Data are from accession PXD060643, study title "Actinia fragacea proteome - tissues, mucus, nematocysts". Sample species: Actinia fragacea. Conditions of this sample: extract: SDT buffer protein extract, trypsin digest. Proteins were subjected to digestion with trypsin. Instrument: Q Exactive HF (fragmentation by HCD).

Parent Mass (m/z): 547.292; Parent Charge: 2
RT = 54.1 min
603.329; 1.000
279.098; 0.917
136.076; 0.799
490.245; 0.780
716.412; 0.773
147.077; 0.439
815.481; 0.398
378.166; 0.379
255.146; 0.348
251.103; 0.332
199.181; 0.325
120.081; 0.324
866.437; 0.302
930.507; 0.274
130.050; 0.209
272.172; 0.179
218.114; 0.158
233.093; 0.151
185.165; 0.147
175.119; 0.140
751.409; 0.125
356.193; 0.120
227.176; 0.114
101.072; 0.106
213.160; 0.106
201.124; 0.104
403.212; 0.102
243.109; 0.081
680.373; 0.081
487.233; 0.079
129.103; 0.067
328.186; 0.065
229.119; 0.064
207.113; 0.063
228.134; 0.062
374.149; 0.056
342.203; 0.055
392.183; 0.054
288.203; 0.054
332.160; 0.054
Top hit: YDVLLSMPR
Match probability: 0.99
Elemental formula: C49H80N12O14S; Calculated monoisotopic mass: 1092.5638 Da; Bonds covered: 8 of 8; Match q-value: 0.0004; Observed mass: 1092.569 Da; Residues the ladder does not order: none
Peak labels:
136.076  Y immonium
175.119  y1
185.165  VL-CO internal
199.181  LL-CO internal
201.124  LS internal
213.160  VL internal
227.176  LL internal
251.103  a2
255.146  y2-NH3
272.172  y2
279.098  b2
328.186  DVL internal
378.166  b3
403.212  y3
490.245  y4
603.329  y5
716.412  y6
815.481  y7
930.507  y8